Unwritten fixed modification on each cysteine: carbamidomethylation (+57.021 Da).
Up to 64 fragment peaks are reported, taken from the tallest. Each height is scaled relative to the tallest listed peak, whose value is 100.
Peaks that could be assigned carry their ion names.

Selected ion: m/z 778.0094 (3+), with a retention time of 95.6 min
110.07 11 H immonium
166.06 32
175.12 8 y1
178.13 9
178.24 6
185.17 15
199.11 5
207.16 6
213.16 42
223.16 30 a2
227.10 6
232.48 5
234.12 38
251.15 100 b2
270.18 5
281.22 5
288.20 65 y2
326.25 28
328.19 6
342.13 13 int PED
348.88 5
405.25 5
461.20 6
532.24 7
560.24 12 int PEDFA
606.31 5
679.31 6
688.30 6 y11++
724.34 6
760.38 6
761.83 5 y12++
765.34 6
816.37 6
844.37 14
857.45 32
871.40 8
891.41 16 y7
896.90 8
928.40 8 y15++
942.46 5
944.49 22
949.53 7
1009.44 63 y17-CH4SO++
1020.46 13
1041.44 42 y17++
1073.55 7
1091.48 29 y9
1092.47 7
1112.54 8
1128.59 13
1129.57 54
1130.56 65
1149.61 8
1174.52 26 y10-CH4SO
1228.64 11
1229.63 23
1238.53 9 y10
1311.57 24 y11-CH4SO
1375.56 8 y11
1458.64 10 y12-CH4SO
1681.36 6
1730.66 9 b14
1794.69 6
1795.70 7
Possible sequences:
1) LHPEDFAFHM(ox)AECEQADLR: secure
Calculated mass: 2331.0049 Da; Protein match: Putative aminopeptidase W07G4.4 (lap-2, Q27245); Protein positions: 431-449; Precursor neutral mass: 2331.006 Da

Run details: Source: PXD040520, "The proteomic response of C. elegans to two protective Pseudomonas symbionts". Sample organism: Caenorhabditis elegans. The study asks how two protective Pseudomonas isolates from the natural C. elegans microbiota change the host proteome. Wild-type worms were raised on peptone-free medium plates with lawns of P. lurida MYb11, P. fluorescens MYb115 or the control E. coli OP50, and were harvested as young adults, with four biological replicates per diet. About 1,500 worms per replicate were lysed with SDS/guanidinium buffer, sonicated with glass beads, reduced, alkylated and digested by SP3. Label-free DDA HCD nanoLC-MS/MS used a 2 h gradient on a 50 cm C18 column with an Orbitrap Fusion Lumos. Digestion enzyme: trypsin. For these measurements the instrument was Orbitrap Fusion Lumos and fragmentation was done by HCD.